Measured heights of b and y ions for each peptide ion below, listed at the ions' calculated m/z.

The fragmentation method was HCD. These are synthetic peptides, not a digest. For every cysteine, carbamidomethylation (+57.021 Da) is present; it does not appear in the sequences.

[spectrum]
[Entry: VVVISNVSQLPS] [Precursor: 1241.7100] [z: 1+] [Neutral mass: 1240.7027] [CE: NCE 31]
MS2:
199.14(250) (b(2))
203.10(260) (y(2))
298.21(669) (b(3))
411.30(290) (b(4))
498.33(150) (b(5))
612.37(559) (b(6))
711.44(999) (b(7))
798.47(100) (b(8))
926.53(140) (b(9))
1039.61(240) (b(10))

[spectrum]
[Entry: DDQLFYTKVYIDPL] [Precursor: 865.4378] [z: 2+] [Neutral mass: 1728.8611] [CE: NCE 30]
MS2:
132.10(20) (y(1))
229.15(999) (y(2))
231.06(80) (b(2))
344.18(220) (y(3))
359.12(340) (b(3))
472.20(170) (b(4))
782.34(40) (b(6))
847.49(30) (y(7))
948.54(30) (y(8))
1110.55(100) (b(9))
1258.67(30) (y(10))
1273.61(60) (b(10))
1386.69(10) (b(11))
1501.72(60) (b(12))

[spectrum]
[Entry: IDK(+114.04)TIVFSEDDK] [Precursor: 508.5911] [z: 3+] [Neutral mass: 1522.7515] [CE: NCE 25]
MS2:
147.11(30) (y(1))
229.12(60) (b(2))
262.14(100) (y(2))
297.12(30) (y(5) 2+)
343.20(40) (b(5) 2+)
370.66(220) (y(6) 2+)
377.17(70) (y(3))
392.73(40) (b(6) 2+)
420.19(50) (y(7) 2+)
471.26(40) (b(3))
506.21(110) (y(4))
572.30(130) (b(4))
593.24(639) (y(5))
648.33(60) (y(10) 2+)
685.39(430) (b(5))
705.84(50) (y(11) 2+)
740.31(999) (y(6))
784.46(210) (b(6))
839.38(230) (y(7))
931.52(10) (b(7))
952.46(10) (y(8))

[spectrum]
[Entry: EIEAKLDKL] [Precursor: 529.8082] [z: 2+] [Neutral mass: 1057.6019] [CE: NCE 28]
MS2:
132.10(176) (y(1))
243.13(470) (b(2))
260.20(255) (y(2))
344.22(157) (y(6) 2+)
372.18(118) (b(3))
375.22(157) (y(3))
408.74(274) (y(7) 2+)
443.21(39) (b(4))
464.26(509) (b(8) 2+)
465.29(313) (y(8) 2+)
488.31(274) (y(4))
571.31(20) (b(5))
616.40(274) (y(5))
684.39(39) (b(6))
687.44(509) (y(6))
799.42(137) (b(7))
816.48(999) (y(7))
927.51(137) (b(8))
929.57(20) (y(8))

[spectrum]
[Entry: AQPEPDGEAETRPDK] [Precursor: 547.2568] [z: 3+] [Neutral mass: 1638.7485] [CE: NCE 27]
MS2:
200.10(220) (b(2))
501.75(10) (y(9) 2+)
607.79(440) (y(11) 2+)
616.34(10) (y(5))
672.31(20) (y(12) 2+)
720.83(999) (y(13) 2+)
816.42(10) (y(7))
1002.49(20) (y(9))
1214.56(60) (y(11))

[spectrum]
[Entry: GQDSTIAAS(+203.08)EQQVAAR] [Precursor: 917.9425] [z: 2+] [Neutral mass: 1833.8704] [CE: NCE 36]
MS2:
175.12(579) (y(1))
246.16(280) (y(2))
301.11(659) (b(3))
317.19(699) (y(3))
388.15(140) (b(4))
416.26(350) (y(4))
489.19(190) (b(5))
544.32(440) (y(5))
602.28(40) (b(6))
672.38(999) (y(6))
744.35(60) (b(8))
801.42(709) (y(7))
1091.53(280) (y(8))
1162.57(420) (y(9))
1233.61(719) (y(10))
1346.69(160) (y(11))
1447.74(210) (y(12))

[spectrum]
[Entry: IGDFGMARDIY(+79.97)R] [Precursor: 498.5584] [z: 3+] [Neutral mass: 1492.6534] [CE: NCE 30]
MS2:
171.11(40) (b(2))
175.12(20) (y(1))
286.14(30) (b(3))
437.20(10) (y(6) 2+)
502.72(20) (y(7) 2+)
531.23(130) (y(3))
604.77(300) (y(9) 2+)
646.26(10) (y(4))
662.28(220) (y(10) 2+)
690.79(999) (y(11) 2+)

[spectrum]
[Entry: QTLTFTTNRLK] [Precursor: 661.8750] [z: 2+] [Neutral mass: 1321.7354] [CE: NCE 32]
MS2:
147.11(411) (y(1))
230.11(366) (b(2))
260.20(67) (y(2))
440.26(255) (y(7) 2+)
490.78(144) (y(8) 2+)
530.34(89) (y(4))
532.28(89) (b(9) 2+)
588.82(100) (b(10) 2+)
631.39(333) (y(5))
732.44(999) (y(6))
879.50(733) (y(7))
980.55(977) (y(8))
1093.64(544) (y(9))
1194.68(122) (y(10))

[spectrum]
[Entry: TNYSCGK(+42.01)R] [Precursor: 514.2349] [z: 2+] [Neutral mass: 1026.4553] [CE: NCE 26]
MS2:
175.12(70) (y(1))
216.10(889) (b(2))
281.64(20) (y(4) 2+)
325.16(20) (y(5) 2+)
345.22(30) (y(2))
379.16(170) (b(3))
402.25(250) (y(3))
406.69(180) (y(6) 2+)
463.71(80) (y(7) 2+)
466.19(40) (b(4))
562.28(529) (y(4))
649.31(929) (y(5))
812.37(999) (y(6))
926.41(40) (y(7))